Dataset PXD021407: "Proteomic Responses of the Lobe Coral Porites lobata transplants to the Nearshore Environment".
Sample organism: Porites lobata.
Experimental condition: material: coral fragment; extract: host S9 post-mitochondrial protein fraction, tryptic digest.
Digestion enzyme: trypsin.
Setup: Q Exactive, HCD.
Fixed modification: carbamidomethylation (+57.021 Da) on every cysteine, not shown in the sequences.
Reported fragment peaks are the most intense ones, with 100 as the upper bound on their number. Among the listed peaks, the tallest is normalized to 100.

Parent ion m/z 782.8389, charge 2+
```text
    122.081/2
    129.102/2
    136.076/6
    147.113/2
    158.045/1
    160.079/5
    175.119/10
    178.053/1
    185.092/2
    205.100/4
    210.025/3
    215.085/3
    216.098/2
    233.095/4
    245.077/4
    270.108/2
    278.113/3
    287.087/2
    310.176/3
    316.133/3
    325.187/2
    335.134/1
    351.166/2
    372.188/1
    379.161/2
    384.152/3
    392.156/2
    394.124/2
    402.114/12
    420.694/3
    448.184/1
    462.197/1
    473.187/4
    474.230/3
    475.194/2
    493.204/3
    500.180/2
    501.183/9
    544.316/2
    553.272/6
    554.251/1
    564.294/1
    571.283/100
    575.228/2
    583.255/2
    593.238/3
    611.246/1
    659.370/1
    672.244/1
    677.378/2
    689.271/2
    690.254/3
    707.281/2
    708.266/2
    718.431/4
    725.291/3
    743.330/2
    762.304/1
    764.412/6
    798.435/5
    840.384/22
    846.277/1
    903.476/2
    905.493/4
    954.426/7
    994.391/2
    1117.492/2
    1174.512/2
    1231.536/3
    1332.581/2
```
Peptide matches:
- MTTGGYNPGDPPSDR, firm
Mass error: +0.6 ppm | Backbone bonds with an ion: 10 of 14 | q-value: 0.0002 | Protein's organism: Porites lobata | Precursor neutral mass: 1563.663 Da
Peak identities:
136.076 imm Y
175.119 y1
185.092 int PS
205.100 a2
215.085 b2-18
216.098 int TGG
233.095 b2
270.108 int PGD
278.113 int YN
316.133 b3-18
335.134 int GYN
379.161 int TGGY
384.152 int NPGD
392.156 int GGYN
420.694 y8^2
448.184 b5
474.230 y4
553.272 y5-18
554.251 y5-17
571.283 y5
583.255 a6
593.238 b6-18
611.246 b6
707.281 b7-18
708.266 b7-17
725.291 b7
743.330 y7
840.384 y8
954.426 y9
994.391 b10
1117.492 y10
1174.512 y11
1231.536 y12
1332.581 y13